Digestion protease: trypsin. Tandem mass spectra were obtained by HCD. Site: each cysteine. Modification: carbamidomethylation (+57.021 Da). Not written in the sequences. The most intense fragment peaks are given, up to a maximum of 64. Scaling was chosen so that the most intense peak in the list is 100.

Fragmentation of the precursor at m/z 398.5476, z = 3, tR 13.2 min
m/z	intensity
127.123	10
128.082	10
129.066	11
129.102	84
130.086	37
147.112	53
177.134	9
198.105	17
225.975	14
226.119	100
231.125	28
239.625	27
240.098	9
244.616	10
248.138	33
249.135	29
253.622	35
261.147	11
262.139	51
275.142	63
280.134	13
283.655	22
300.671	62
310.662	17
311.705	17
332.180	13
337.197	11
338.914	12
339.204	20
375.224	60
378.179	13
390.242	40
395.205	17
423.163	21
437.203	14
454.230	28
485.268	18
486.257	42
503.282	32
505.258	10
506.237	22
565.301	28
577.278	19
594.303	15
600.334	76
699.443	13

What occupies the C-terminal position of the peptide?
Residue: lysine (K).

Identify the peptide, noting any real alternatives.
KHEQAPQIDK [very high]

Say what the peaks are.
226.119	internal PQ
129.102	y1-18
600.334	y5
300.671	y5^2+
375.224	y3
147.112	y1
262.139	y2
486.257	y4-17
130.086	y1-17
253.622	b4-17^2+
503.282	y4
249.135	b2-17
454.230	internal PQID
506.237	b4-17
339.204	internal PQI
577.278	b5-17
485.268	y4-18
395.205	b3
198.105	b3^2+
594.303	b5
378.179	b3-17

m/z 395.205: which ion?
That's b3 at m/z 395.205, in other words the first 3 residues (KHE), charge 1+.

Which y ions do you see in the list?
y1, y2, y3, y4 and y5.